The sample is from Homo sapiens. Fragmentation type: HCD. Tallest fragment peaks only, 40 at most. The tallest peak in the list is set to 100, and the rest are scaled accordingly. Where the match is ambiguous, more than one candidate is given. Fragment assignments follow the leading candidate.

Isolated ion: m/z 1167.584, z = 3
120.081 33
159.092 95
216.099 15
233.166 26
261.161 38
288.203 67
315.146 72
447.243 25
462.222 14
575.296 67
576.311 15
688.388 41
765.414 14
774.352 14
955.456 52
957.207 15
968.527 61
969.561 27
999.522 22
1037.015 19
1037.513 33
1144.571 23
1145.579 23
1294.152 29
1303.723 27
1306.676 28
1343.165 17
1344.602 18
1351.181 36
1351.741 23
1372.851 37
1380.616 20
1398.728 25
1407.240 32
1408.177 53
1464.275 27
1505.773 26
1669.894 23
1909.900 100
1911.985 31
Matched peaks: imm(F) (120.081), imm(W) (159.092), internal SQ (216.099), a(2) (233.166), b(2) (261.161), y(2) (288.203), internal WQ (315.146), b(3) (447.243), b(4) (575.296), b(5) (688.388), y(17)(2+) (955.456), y(8) (968.527), y(17) (1909.900)
Peptide candidates:
#1 LFWQILNGQLSQYPGSYSDFSTPLAHFDLR - low, 60%